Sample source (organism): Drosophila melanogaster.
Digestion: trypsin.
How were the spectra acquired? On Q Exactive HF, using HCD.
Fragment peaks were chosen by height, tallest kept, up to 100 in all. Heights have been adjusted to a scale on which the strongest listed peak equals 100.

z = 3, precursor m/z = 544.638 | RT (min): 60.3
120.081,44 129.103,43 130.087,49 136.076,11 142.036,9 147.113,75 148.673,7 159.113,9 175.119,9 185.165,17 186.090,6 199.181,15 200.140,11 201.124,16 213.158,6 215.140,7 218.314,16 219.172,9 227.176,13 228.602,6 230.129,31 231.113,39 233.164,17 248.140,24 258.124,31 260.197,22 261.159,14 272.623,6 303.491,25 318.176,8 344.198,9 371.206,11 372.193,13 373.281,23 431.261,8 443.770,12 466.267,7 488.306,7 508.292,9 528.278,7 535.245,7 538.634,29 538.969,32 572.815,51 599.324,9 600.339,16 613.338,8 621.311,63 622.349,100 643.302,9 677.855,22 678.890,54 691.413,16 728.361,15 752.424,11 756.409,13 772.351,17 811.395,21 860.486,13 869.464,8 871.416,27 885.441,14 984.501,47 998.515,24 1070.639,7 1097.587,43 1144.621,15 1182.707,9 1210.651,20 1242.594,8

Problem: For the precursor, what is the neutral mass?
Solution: A neutral mass of 1630.892 Da follows from (m/z − 1.00728) × 3.

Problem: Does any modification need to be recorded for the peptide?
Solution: Negative.

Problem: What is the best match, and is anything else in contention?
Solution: QFIVEELREDLLK (99%)

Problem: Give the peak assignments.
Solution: imm(F) (120.081) | y_1-18 (129.103) | y_1-17 (130.087) | y_1 (147.113) | internal-IV-28 (185.165) | internal-LL-28 (199.181) | internal-IV (213.158) | internal-LL (227.176) | internal-FI-28 (233.164) | a_2 (248.140) | b_2-18 (258.124) | y_2 (260.197) | internal-FI (261.159) | b_3-18 (371.206) | b_3-17 (372.193) | y_3 (373.281) | y_7^2+ (443.770) | y_4 (488.306) | internal-EELR (528.278) | precursor-18^3+ (538.634) | precursor-17^3+ (538.969) | b_5-18 (599.324) | y_10-18^2+ (613.338) | b_10-18^2+ (621.311) | y_10^2+ (622.349) | b_11-18^2+ (677.855) | y_11^2+ (678.890) | b_6-18 (728.361) | y_12^2+ (752.424) | b_10-17 (1242.594)

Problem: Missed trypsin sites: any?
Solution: 1 skipped, after R8.

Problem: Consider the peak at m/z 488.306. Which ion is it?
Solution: At m/z 488.306: y_4, corresponding to the last 4 residues (DLLK), charge 1+.